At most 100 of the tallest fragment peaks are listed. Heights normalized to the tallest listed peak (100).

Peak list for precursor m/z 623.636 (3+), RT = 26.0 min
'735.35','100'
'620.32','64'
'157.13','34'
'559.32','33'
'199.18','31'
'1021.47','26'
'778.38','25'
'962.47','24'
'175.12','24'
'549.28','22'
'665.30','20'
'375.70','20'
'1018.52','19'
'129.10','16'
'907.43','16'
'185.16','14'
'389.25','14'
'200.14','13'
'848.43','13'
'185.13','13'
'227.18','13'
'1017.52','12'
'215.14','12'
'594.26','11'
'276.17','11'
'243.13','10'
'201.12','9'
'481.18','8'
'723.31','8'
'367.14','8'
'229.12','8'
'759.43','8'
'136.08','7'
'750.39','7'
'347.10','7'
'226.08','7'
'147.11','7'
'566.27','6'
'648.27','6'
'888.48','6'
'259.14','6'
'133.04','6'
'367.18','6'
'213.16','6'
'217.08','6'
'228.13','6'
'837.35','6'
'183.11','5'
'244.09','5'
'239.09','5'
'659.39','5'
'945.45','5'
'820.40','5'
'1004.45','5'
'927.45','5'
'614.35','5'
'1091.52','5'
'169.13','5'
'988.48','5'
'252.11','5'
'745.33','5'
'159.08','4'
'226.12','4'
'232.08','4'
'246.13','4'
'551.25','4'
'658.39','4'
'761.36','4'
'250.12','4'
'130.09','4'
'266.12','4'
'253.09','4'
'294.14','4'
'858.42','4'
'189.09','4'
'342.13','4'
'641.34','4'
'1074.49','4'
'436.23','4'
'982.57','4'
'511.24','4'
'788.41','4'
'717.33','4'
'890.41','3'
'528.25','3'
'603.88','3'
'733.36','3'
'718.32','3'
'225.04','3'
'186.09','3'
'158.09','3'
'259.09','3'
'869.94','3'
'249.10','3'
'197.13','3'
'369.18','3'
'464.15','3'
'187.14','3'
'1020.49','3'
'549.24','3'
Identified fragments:
mz,ion
175.12,y1
276.17,y2
389.25,y3
549.28,y4
620.32,y5
735.35,y6
848.43,y7
962.47,y8
1091.52,y9
717.33,y12++
185.13,b2
436.23,b5
551.25,b6
665.30,b7
778.38,b8
907.43,b9
1021.47,b10
511.24,b10++
158.09,y1-NH3
259.14,y2-NH3
718.32,y6-NH3
945.45,y8-NH3
1074.49,y9-NH3
648.27,b7-NH3
761.36,b8-NH3
1004.45,b10-NH3
157.13,a2
750.39,a8
187.14,internal-IT-CO
197.13,internal-IT-H2O
200.14,internal-NI-CO
201.12,internal-ID-CO
215.14,internal-IT
226.08,internal-EN-H2O
228.13,internal-NI
229.12,internal-ID
232.08,internal-AC[Carbamidomethyl]
243.13,internal-IE
244.09,internal-EN
252.11,internal-GGH
253.09,internal-HD
347.10,internal-DAC[Carbamidomethyl]
367.14,internal-HDN
133.04,imm. C(cam)
Top hit: ALGGHDNIENIDAC[Carbamidomethyl]ITR
Certainty: confident
Competing matches: -
Elemental formula: C76H125N25O28S
Matched intensity: 60%
Bond coverage: 13 of 16
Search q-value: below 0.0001

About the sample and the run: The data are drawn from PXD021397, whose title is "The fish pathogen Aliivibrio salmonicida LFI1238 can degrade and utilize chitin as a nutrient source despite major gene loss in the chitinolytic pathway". Taxonomy: Aliivibrio salmonicida LFI1238. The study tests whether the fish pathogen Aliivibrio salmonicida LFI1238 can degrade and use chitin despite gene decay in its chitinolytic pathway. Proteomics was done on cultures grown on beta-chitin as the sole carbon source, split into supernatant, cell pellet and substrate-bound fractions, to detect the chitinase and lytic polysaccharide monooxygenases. Sample details: strain: LFI1238; medium: minimal medium with 1% beta-chitin as sole carbon source; time: mid-exponential phase. Enzymatic digestion was performed using trypsin. The spectra come from Q Exactive, and fragmentation was by HCD.